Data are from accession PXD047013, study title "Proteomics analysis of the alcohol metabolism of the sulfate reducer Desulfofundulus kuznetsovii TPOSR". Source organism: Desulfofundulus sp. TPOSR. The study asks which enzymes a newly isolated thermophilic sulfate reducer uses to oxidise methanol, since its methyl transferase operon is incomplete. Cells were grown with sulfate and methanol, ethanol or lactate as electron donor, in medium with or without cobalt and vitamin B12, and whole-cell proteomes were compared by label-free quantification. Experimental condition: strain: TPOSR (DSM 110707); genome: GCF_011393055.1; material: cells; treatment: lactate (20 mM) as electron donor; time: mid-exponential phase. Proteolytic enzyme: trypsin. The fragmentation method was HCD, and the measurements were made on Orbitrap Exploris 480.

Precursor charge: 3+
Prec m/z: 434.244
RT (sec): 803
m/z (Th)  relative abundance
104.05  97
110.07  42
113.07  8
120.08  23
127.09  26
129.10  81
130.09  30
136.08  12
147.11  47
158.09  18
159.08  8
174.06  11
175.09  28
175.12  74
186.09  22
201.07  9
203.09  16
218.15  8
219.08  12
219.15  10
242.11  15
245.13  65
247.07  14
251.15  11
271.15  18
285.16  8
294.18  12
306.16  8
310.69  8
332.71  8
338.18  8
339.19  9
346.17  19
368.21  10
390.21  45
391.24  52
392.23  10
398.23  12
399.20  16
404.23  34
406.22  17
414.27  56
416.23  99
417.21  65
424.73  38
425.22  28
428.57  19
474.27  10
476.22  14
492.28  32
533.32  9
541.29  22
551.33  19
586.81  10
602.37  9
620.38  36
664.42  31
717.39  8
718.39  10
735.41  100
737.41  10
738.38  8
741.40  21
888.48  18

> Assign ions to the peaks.
- H immonium, 110.07
- F immonium, 120.08
- y1-NH3, 158.09
- y1, 175.12
- y4²⁺, 271.15
- y3, 404.23
- prec-NH3³⁺, 428.57
- y4, 541.29
- y10²⁺, 586.81
- y6, 741.40

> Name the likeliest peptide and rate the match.
* KGQVFSLHTQR, probability 99%

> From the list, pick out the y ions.
y1, y3, y4, y6 and y10.

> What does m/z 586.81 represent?
m/z 586.81, ion y10²⁺, the last 10 residues (GQVFSLHTQR), charge 2+.

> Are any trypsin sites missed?
The peptide has 1, after K1.

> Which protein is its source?
Cell division protein SepF (sepF, A0A1M6CFT1, Desulfofundulus thermosubterraneus), residues 40 to 50.